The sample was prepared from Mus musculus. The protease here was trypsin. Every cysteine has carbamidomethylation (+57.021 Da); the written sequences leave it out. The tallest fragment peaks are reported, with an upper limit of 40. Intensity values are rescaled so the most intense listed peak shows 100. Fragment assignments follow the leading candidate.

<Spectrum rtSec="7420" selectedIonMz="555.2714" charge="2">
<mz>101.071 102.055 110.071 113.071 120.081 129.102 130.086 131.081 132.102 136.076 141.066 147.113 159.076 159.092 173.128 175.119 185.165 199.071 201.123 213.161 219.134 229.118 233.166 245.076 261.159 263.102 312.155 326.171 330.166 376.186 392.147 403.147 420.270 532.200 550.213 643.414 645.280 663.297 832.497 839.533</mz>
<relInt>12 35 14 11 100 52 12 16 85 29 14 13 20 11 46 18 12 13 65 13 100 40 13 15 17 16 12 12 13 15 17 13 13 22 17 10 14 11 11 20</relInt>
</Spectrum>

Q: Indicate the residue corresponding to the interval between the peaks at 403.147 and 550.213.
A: Measured gap 147.066 versus residue mass 147.068: a match to phenylalanine (F).

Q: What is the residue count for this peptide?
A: Its length is 10 residues.

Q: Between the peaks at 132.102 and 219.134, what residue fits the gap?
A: Taking the difference yields 87.032, in agreement with serine (S), residue mass 87.032.

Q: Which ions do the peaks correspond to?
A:
- imm. E, 102.055
- imm. F, 120.081
- a2, 131.081
- y1, 132.102
- b2-H2O, 141.066
- b2, 159.076
- int IV-CO, 185.165
- y2-H2O, 201.123
- int IV, 213.161
- y2, 219.134
- int VE, 229.118
- int FI-CO, 233.166
- int ED, 245.076
- int FI, 261.159
- int DF, 263.102
- y3-H2O, 330.166
- int DFI, 376.186
- int EDF, 392.147
- b4, 403.147
- b5-H2O, 532.200
- b5, 550.213
- b6-H2O, 645.280
- b6, 663.297

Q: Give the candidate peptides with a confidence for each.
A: GTEDFIVESL, almost certain, 99%

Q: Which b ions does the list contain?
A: b2, b4, b5 and b6.